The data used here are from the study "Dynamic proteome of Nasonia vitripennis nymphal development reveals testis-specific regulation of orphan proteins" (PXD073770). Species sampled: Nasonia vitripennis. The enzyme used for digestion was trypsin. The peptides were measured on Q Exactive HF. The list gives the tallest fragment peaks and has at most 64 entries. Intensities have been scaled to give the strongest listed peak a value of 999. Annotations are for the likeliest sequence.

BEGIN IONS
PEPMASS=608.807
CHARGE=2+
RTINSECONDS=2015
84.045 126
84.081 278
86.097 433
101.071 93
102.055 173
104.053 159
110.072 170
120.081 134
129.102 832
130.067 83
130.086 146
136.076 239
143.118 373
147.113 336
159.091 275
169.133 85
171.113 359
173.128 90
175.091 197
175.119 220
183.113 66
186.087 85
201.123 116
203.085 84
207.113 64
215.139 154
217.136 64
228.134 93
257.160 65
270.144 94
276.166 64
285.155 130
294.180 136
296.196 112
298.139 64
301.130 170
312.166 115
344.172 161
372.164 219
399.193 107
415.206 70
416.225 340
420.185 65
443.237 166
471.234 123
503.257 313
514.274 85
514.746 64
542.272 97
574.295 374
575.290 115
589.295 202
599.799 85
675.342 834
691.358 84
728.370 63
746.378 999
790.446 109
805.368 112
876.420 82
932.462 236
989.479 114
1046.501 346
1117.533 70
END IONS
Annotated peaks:
143.118 → a2
159.091 → immonium W
171.113 → b2
175.119 → y1
186.087 → int(AGG)
228.134 → b3
257.160 → a4
285.155 → b4
301.130 → int(GGW)
372.164 → int(AGGW)
416.225 → y4
443.237 → a5
471.234 → b5
503.257 → y5
514.274 → a6
514.746 → y11-H2O^2
542.272 → b6
574.295 → y6
599.799 → precursor-H2O^2
675.342 → y7
728.370 → y8-H2O
746.378 → y8
932.462 → y9
989.479 → y10
1046.501 → y11
1117.533 → y12
Potential peptides:
  VAGGWATASPGSR [secure]
Modified residues: none
Molecular formula: C52H81N17O17
Calculated monoisotopic mass: 1215.5996 Da
Intensity explained: 52%
Bonds covered: 10 of 12
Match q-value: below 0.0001
Precursor neutral mass: 1215.599 Da
Residues the ladder does not order: P10-S12